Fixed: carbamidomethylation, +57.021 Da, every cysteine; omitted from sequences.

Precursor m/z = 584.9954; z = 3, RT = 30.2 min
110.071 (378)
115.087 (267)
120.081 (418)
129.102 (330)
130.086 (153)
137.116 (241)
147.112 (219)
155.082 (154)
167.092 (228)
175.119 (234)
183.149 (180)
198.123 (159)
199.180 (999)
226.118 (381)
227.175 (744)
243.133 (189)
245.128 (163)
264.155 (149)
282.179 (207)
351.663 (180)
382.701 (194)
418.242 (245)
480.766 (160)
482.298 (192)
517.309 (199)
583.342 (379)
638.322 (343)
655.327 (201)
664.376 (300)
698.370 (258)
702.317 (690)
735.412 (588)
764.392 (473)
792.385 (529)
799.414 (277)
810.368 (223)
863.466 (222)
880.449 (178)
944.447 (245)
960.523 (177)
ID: K[+8.0142]GEK[+8.0142]DIPGLTDTTVPR[+10.0083] [probable]
Chemical formula: C56[13C]18H127N13[15N]8O26
Calculated mass: 1751.9628 Da
Mass error: +0.9 ppm
Cleavages seen: 5 of 15
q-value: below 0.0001
From protein: Small ribosomal subunit protein eS6 (RPS6, P62753)
Taxon: Homo sapiens
Fragment assignments: y(2) 282.179; y(4) 482.298; y(5) 583.342; y(6) 698.370; y(7) 799.414

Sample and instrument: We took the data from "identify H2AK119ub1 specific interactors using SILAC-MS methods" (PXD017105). Taxonomy: Homo sapiens. Experimental condition: strain: HEK293T; material: nuclear extract pull-down; extract: mononucleosome pull-down, in-gel digest; bait: H2AK119ub1 mononucleosome and unmodified H2A mononucleosome mixed. Digestion enzyme: trypsin. Mass spectrometer: Q Exactive. Fragmentation method: HCD.